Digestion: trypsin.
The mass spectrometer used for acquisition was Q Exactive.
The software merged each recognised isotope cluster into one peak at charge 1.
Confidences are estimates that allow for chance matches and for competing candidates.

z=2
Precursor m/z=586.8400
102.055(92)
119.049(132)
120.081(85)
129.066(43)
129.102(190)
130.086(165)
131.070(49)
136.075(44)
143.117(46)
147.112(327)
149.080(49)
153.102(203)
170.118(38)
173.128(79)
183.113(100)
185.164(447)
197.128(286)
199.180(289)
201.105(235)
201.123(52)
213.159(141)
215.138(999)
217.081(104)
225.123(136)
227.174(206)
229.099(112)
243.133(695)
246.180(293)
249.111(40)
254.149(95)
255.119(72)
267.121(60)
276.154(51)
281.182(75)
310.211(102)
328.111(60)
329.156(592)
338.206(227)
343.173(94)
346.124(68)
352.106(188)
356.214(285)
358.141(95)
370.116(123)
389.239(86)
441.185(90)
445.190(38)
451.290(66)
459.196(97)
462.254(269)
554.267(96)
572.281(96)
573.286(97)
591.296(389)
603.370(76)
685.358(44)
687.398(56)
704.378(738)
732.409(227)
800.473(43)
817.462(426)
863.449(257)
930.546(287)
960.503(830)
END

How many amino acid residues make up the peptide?
Residue count: 10.

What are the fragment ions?
147.11 -> y1 +K; 246.18 -> y2 +V; 462.25 -> y4 +SE; 591.30 -> y5 +E; 704.38 -> y6 +L; 817.46 -> y7 +L; 930.55 -> y8 +L; 243.13 -> b2 +EL; 356.21 -> b3 +L; 129.10 -> y1-H2O; 130.09 -> y1-NH3; 573.29 -> y5-H2O; 225.12 -> b2-H2O; 338.21 -> b3-H2O; 451.29 -> b4-H2O; 102.06 -> a1; 215.14 -> a2; 199.18 -> int(LL-CO); 217.08 -> int(ES); 227.17 -> int(LL); 328.11 -> int(ESE-H2O); 346.12 -> int(ESE); 445.19 -> int(ESEV)

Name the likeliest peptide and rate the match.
{"ELLLLESEVK": "99%"}

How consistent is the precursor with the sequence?
Error in ppm: -3.9 (calculated m/z 586.8423).